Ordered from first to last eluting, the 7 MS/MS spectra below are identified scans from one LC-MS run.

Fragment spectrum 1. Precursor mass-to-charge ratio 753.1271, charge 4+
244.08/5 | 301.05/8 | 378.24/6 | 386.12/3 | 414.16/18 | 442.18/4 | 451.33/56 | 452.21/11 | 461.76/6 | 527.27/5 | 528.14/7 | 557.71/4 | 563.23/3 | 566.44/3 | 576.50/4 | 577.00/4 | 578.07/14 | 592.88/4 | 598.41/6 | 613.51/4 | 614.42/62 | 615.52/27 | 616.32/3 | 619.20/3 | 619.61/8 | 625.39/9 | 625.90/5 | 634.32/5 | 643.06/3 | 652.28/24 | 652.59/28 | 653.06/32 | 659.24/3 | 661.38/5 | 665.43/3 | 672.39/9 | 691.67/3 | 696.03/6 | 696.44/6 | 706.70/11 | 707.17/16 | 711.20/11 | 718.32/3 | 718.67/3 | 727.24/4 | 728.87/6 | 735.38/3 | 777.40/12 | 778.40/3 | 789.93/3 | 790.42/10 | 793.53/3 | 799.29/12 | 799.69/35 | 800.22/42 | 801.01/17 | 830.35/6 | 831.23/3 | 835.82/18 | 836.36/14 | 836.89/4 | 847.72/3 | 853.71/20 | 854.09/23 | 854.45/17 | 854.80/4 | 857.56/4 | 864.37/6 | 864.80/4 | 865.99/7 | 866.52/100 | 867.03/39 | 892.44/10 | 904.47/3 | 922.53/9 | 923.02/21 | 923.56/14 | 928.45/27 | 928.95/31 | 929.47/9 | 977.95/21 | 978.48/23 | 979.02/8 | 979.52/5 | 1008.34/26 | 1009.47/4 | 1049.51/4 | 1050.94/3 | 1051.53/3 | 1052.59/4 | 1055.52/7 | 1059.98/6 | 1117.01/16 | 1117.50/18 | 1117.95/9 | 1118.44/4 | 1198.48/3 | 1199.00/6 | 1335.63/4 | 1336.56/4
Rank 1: (tmtpro)-DATEAGAVDAHWAAGQVYDYYK(tmtpro)
Conf.: 90%
Explained intensity: 28%
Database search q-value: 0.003
Organism: Streptomyces formicae
Residues whose order the peaks leave open: D1-A13, G15-Q16
Peak assignments:
m/z 451.33: y1
m/z 452.21: y1 13C
m/z 578.07: y6^2+
m/z 614.42: y2
m/z 615.52: y2 13C
m/z 777.40: y3
m/z 778.40: y3 13C
m/z 800.22: b13^2+
m/z 835.82: b14^2+
m/z 892.44: y4
m/z 928.95: b16^2+
m/z 977.95: b17^2+
m/z 1055.52: y5
m/z 1117.01: b19^2+

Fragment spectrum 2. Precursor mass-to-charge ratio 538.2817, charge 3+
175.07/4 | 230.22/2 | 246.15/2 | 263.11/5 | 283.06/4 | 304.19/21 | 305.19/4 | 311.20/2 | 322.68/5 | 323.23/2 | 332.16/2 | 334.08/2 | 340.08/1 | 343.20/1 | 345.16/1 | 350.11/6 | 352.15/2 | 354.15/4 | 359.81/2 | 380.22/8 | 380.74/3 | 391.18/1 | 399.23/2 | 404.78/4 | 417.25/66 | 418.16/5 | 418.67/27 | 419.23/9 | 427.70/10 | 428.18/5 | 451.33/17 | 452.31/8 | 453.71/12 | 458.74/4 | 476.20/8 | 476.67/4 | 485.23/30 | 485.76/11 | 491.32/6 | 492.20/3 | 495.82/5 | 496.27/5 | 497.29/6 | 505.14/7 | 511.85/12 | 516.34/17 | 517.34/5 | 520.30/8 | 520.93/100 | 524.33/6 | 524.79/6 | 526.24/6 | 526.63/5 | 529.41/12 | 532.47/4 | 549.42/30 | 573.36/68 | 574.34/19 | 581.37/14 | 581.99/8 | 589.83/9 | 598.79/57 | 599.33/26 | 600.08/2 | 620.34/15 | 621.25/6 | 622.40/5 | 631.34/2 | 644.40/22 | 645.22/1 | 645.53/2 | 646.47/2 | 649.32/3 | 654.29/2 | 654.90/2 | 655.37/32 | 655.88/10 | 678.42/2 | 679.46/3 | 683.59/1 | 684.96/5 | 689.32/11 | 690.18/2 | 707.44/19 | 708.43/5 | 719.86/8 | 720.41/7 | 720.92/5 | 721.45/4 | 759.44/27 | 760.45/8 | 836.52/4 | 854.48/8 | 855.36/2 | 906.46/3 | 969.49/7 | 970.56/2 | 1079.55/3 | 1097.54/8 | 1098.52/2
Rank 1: (tmtpro)-WESFDAGVLER
Conf.: 99%
Explained intensity: 69%
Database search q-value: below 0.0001
Organism: Streptomyces formicae
Residues whose order the peaks leave open: none
Peak assignments:
m/z 175.07: y1
m/z 304.19: y2
m/z 322.68: y6^2+
m/z 380.22: y7^2+
m/z 417.25: y3
m/z 418.16: y3 13C
m/z 427.70: b4^2+
m/z 453.71: y8^2+
m/z 485.23: b5^2+
m/z 491.32: b1
m/z 497.29: y9^2+
m/z 511.85: b6-18^2+
m/z 516.34: y4
m/z 517.34: y4 13C
m/z 520.93: b6^2+
m/z 549.42: b7^2+
m/z 573.36: y5
m/z 574.34: y5 13C
m/z 589.83: b8-18^2+
m/z 598.79: b8^2+
m/z 620.34: b2
m/z 621.25: b2 13C
m/z 644.40: y6
m/z 645.22: y6 13C
m/z 655.37: b9^2+
m/z 679.46: a3
m/z 689.32: b3-18
m/z 690.18: b3-18 13C
m/z 707.44: b3
m/z 708.43: b3 13C
m/z 719.86: b10^2+
m/z 759.44: y7
m/z 760.45: y7 13C
m/z 836.52: b4-18
m/z 854.48: b4
m/z 855.36: b4 13C
m/z 906.46: y8
m/z 969.49: b5
m/z 970.56: b5 13C
m/z 1079.55: b7-18
m/z 1097.54: b7
m/z 1098.52: b7 13C

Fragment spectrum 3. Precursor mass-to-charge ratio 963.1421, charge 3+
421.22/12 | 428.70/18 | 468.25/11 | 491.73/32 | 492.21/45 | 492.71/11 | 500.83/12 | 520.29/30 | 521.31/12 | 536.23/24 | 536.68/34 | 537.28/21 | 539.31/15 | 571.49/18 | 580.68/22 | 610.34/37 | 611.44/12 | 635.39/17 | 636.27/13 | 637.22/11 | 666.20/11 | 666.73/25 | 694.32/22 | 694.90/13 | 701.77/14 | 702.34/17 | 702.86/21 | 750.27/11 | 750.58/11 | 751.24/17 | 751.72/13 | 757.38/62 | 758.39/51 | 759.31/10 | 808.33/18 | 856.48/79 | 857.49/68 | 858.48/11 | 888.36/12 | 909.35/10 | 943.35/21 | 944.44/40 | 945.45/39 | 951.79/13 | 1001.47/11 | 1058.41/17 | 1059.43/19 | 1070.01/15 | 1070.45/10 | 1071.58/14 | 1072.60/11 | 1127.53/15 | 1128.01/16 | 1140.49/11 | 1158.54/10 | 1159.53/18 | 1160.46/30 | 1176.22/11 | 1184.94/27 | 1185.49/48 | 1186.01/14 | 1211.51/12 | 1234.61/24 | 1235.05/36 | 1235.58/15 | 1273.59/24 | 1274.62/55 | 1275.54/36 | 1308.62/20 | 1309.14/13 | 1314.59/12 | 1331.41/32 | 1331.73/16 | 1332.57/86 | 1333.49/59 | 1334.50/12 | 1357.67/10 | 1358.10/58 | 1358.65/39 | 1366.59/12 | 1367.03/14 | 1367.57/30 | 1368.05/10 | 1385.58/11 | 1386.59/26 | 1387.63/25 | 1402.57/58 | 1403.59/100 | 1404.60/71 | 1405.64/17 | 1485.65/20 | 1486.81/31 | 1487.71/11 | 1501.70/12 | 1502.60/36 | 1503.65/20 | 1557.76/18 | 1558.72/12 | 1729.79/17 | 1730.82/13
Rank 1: (tmtpro)-YAAFVSGASDLVAGDTNGHDDVFVR
Conf.: 99%
Explained intensity: 31%
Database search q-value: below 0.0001
Organism: Streptomyces formicae
Residues whose order the peaks leave open: S6-A8, F23-R25
Peak assignments:
m/z 421.22: y3
m/z 468.25: b1
m/z 520.29: y4
m/z 539.31: b2
m/z 610.34: b3
m/z 611.44: b3 13C
m/z 635.39: y5
m/z 666.73: y12^2+
m/z 701.77: y13^2+
m/z 750.27: y6
m/z 751.24: y14^2+
m/z 757.38: b4
m/z 808.33: y15^2+
m/z 856.48: b5
m/z 944.44: y8
m/z 1001.47: b18^2+
m/z 1058.41: y9
m/z 1070.01: b19^2+
m/z 1071.58: b8
m/z 1072.60: b8 13C
m/z 1127.53: b20^2+
m/z 1158.54: b9
m/z 1159.53: y10
m/z 1273.59: b10
m/z 1274.62: y11
m/z 1275.54: y11 13C
m/z 1314.59: y12-17
m/z 1385.58: y13-17
m/z 1402.57: y13
m/z 1501.70: y14
m/z 1729.79: y16
m/z 1730.82: y16 13C

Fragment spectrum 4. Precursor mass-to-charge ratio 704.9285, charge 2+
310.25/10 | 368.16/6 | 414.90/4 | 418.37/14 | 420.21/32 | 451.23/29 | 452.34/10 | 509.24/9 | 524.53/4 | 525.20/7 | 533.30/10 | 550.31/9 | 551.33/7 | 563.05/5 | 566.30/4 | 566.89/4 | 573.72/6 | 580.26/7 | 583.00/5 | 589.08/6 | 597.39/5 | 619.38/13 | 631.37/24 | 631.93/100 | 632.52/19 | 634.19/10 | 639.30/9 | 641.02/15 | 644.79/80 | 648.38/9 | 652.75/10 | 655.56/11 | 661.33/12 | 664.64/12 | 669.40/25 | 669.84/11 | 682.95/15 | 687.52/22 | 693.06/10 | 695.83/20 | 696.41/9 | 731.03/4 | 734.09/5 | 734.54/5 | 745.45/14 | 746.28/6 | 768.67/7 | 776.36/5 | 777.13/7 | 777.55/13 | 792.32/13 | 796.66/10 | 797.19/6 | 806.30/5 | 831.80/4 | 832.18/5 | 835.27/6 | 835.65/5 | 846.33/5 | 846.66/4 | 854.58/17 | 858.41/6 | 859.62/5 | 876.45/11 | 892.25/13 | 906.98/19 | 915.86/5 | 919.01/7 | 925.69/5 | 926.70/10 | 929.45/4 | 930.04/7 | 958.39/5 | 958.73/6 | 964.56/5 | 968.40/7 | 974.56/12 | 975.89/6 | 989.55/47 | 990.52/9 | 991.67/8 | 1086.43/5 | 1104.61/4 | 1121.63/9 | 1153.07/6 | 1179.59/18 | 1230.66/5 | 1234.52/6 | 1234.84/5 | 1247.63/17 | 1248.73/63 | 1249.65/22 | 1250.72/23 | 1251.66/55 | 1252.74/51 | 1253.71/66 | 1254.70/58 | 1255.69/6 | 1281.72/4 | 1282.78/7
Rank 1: (tmtpro)-DLVLTQFLR
Conf.: 90%
Explained intensity: 14%
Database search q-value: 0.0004
Organism: Streptomyces formicae
Residues whose order the peaks leave open: T5-Q6
Peak assignments:
m/z 420.21: b1
m/z 533.30: b2
m/z 695.83: precursor-18^2+
m/z 745.45: b4
m/z 746.28: b4 13C
m/z 777.55: y6
m/z 858.41: y7-18
m/z 876.45: y7
m/z 974.56: b6
m/z 989.55: y8
m/z 990.52: y8 13C
m/z 1104.61: b7-17
m/z 1121.63: b7
m/z 1234.84: b8

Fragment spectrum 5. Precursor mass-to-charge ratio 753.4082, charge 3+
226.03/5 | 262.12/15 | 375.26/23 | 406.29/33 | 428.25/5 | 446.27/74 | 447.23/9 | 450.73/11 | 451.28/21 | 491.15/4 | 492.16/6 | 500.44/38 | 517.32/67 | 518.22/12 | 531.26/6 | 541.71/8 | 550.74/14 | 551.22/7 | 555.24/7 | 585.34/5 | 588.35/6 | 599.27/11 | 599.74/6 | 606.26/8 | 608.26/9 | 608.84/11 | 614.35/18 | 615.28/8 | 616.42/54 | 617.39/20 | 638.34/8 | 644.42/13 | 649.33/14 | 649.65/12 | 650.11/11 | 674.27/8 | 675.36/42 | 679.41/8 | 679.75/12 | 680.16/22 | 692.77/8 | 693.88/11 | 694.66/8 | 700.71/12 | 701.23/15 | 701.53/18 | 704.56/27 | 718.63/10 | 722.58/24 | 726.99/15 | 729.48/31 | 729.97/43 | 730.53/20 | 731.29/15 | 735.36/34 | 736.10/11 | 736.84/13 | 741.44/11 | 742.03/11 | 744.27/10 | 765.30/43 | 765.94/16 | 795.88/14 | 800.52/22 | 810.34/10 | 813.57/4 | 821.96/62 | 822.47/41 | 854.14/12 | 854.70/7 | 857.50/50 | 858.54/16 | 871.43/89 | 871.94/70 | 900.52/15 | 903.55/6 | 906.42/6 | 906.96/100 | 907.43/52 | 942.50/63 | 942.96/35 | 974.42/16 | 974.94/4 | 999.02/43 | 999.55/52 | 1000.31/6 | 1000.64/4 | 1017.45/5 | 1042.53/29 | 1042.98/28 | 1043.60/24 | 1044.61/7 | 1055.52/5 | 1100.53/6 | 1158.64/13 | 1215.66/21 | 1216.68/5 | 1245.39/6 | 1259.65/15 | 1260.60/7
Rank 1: (tmtpro)-TPGDPQVTDWGALVAAISR
Conf.: 99%
Explained intensity: 55%
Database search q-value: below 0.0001
Organism: Streptomyces formicae
Residues whose order the peaks leave open: P2-D4, P5-Q6
Peak assignments:
m/z 262.12: y2
m/z 375.26: y3
m/z 406.29: b1
m/z 428.25: y4-18
m/z 446.27: y4
m/z 447.23: y4 13C
m/z 517.32: y5
m/z 518.22: y5 13C
m/z 599.27: b9-18^2+ or y6-17
m/z 608.26: b9^2+
m/z 616.42: y6
m/z 617.39: y6 13C
m/z 675.36: b4
m/z 680.16: y13^2+
m/z 701.53: b10^2+
m/z 729.48: y7
m/z 729.97: b11^2+
m/z 765.30: b12^2+
m/z 800.52: y8
m/z 821.96: b13^2+
m/z 857.50: y9
m/z 858.54: y9 13C
m/z 871.43: b14^2+
m/z 900.52: b6
m/z 906.96: b15^2+
m/z 942.50: b16^2+
m/z 999.02: b17^2+
m/z 999.55: b7
m/z 1042.53: b18^2+
m/z 1100.53: b8
m/z 1158.64: y11
m/z 1215.66: b9
m/z 1216.68: b9 13C
m/z 1259.65: y12
m/z 1260.60: y12 13C

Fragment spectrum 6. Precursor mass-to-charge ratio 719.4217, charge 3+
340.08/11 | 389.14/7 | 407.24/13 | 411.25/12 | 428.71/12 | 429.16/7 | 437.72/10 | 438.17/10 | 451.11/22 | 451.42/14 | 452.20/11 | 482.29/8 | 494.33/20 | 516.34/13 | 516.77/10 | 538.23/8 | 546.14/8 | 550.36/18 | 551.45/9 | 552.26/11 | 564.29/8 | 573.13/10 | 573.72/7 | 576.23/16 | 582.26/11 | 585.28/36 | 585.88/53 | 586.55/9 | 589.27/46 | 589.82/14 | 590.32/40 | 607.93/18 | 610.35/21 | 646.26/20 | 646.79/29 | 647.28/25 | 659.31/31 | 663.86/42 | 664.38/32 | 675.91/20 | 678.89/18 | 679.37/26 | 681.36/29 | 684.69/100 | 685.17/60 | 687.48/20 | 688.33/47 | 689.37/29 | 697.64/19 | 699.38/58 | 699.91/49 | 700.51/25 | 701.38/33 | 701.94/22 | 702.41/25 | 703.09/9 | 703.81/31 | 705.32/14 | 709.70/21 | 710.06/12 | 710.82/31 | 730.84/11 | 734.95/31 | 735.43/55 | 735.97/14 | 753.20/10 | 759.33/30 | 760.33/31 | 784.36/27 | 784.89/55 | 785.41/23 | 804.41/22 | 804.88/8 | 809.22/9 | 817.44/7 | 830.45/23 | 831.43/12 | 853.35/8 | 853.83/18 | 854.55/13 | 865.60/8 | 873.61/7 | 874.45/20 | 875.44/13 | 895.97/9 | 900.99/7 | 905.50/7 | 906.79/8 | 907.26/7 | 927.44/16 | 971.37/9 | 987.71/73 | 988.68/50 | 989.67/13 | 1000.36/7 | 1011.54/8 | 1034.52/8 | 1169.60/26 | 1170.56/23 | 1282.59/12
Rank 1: (tmtpro)-LLETLLPELAAVDGIER
Conf.: 90%
Explained intensity: 29%
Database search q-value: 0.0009
Organism: Streptomyces formicae
Residues whose order the peaks leave open: L1-L5, P7-L9, D13-R17
Peak assignments:
m/z 585.28: y11^2+
m/z 589.27: y5
m/z 663.86: b9^2+
m/z 688.33: y6
m/z 699.38: b10^2+
m/z 735.43: b11^2+
m/z 759.33: y7
m/z 784.89: b12^2+
m/z 830.45: y8
m/z 831.43: y8 13C
m/z 874.45: b5
m/z 875.44: b5 13C
m/z 987.71: b6
m/z 988.68: b6 13C
m/z 1169.60: y11
m/z 1170.56: y11 13C
m/z 1282.59: y12

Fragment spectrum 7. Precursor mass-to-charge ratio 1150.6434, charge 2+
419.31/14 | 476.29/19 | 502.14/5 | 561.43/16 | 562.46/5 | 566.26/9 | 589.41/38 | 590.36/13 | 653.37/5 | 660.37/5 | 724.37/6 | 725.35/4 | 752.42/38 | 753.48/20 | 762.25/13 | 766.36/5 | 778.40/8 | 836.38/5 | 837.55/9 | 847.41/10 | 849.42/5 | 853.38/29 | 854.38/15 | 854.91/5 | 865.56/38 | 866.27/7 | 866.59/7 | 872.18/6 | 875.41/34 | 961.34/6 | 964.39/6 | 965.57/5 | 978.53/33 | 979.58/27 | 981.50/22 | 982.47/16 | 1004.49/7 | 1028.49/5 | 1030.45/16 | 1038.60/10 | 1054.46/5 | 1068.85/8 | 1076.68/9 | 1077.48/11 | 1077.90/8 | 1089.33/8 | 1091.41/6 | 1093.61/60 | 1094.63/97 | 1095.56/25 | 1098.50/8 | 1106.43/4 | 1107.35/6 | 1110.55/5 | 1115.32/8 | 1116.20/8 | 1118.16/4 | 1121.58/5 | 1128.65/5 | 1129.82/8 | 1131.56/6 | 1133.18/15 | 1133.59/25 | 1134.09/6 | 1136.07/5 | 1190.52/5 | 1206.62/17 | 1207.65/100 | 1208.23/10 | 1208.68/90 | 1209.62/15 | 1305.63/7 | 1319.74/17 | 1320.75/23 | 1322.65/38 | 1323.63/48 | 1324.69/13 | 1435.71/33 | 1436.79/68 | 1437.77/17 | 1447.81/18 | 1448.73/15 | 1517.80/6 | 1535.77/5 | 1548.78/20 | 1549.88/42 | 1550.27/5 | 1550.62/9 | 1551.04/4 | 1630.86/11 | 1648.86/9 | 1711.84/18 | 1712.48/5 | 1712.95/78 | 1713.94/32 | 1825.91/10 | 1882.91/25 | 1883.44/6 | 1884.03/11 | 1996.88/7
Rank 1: (tmtpro)-NGIYIIDLLQSLSYIDR
Conf.: 99%
Explained intensity: 50%
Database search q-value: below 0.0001
Organism: Streptomyces formicae
Residues whose order the peaks leave open: Y14-R17
Peak assignments:
m/z 419.31: b1
m/z 476.29: b2
m/z 561.43: a3
m/z 566.26: y4
m/z 589.41: b3
m/z 590.36: b3 13C
m/z 653.37: y5
m/z 724.37: a4
m/z 752.42: b4
m/z 753.48: b4 13C
m/z 766.36: y6
m/z 836.38: y7-17
m/z 837.55: a5
m/z 847.41: b5-18 or y14-18^2+
m/z 853.38: y7
m/z 854.38: y7 13C
m/z 865.56: b5
m/z 964.39: y8-17
m/z 978.53: b6
m/z 981.50: y8
m/z 982.47: y8 13C
m/z 1076.68: b7-17 or y9-18
m/z 1077.48: y9-17
m/z 1093.61: b7
m/z 1094.63: y9
m/z 1095.56: y9 13C
m/z 1206.62: b8
m/z 1207.65: y10
m/z 1305.63: y11-17
m/z 1319.74: b9
m/z 1322.65: y11
m/z 1435.71: y12
m/z 1447.81: b10
m/z 1448.73: b10 13C
m/z 1517.80: b11-17
m/z 1548.78: y13
m/z 1630.86: b12-17
m/z 1711.84: y14

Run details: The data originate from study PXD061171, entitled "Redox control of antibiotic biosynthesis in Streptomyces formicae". Taxonomy: Streptomyces formicae. The proteins underwent trypsin digestion. Mass spectrometer Orbitrap Eclipse, fragmentation CID. Fragment tolerance: 0.5 m/z.